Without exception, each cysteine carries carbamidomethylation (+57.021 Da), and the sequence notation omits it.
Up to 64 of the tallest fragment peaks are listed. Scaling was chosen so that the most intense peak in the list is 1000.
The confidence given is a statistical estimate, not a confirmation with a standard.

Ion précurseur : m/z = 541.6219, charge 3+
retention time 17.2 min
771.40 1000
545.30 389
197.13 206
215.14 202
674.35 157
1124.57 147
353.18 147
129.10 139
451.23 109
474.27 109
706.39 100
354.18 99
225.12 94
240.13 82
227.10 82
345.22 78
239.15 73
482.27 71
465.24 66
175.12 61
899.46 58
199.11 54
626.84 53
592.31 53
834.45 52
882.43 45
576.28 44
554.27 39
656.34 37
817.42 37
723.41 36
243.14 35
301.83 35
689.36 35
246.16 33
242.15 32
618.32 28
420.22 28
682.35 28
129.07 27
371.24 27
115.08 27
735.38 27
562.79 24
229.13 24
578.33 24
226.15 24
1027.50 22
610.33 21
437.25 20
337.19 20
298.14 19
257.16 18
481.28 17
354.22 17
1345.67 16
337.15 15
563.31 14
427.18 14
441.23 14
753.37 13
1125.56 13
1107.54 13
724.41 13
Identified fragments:
175.12 y1
246.16 y2
345.22 y3
474.27 y4
545.30 y5
674.35 y6
771.40 y7
899.46 y8
1124.57 y10
562.79 y10^2
626.84 y11^2
229.13 y2-NH3
882.43 y8-NH3
441.23 y8-H2O^2
1107.54 y10-NH3
554.27 y10-NH3^2
618.32 y11-NH3^2
682.35 y12-NH3^2
225.12 b2-H2O
353.18 b3-H2O
481.28 b4-H2O
578.33 b5-H2O
706.39 b6-H2O
834.45 b7-H2O
215.14 a2
199.11 int. PE-CO
226.15 int. KP
227.10 int. PE
242.15 int. LQ
257.16 int. QK
298.14 int. PEA
354.18 int. PQQ
354.22 int. QKP
427.18 int. PEAE
451.23 int. PQQP
482.27 int. QKPQ
ID: ELQKPQQPEAEVAR
ID confidence: 0.99
Molecular formula: C69H115N21O24; Monoisotopic mass: 1621.8424 Da; Source protein: Uncharacterized protein (SMACR_02412, A0A8S8ZGS2); Residues: 146-159; Species: Sordaria macrospora; Observed mass: 1621.844 Da

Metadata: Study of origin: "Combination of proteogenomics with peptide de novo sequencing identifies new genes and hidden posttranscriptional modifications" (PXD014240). Material from Sordaria macrospora was analysed. Proteolysis was carried out with trypsin.